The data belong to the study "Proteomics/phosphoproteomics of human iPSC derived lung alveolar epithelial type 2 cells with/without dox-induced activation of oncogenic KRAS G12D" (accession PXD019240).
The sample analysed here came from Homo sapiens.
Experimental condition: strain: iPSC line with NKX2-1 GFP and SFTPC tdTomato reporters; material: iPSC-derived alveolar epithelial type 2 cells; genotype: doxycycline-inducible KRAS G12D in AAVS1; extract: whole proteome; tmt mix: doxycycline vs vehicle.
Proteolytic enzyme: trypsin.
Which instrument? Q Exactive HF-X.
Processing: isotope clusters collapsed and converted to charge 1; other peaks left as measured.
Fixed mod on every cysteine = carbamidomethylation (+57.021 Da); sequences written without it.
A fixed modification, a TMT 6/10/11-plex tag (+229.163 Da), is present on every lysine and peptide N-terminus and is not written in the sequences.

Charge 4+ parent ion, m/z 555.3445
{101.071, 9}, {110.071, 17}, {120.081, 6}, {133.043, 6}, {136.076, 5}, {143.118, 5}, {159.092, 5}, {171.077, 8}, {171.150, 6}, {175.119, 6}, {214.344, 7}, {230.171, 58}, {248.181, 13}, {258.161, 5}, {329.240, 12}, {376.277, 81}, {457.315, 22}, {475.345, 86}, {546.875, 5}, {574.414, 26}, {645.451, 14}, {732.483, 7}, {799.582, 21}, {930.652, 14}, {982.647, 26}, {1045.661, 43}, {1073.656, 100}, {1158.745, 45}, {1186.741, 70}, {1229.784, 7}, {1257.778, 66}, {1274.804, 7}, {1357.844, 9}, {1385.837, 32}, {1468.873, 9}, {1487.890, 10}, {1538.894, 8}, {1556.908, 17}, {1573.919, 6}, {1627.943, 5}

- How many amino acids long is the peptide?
  The peptide is 14 residues long.

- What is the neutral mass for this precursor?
  Taking the proton mass 1.00728 off the m/z and then multiplying by 4 gives 2217.349 Da.

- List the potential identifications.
  - VIKNCIAQTSAVVK 0.99

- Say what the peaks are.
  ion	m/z
Imm-Q	101.071
Imm-C(cam)	133.043
intact tag	230.171
b(1)	329.240
y(1)	376.277
b(4)^2	457.315
y(2)	475.345
y(3)	574.414
y(4)	645.451
y(5)	732.483
b(3)	799.582
a(5)	1045.661
b(5)	1073.656
a(6)	1158.745
b(6)	1186.741
a(7)	1229.784
b(7)	1257.778
a(8)	1357.844
b(8)	1385.837
b(9)-H2O	1468.873
b(10)	1573.919

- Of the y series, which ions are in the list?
  y1, y2, y3, y4 and y5.

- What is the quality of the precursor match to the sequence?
  Theoretical m/z = 555.3445, thus error = +0.1 ppm.

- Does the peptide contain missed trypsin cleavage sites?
  1 altogether: after K3.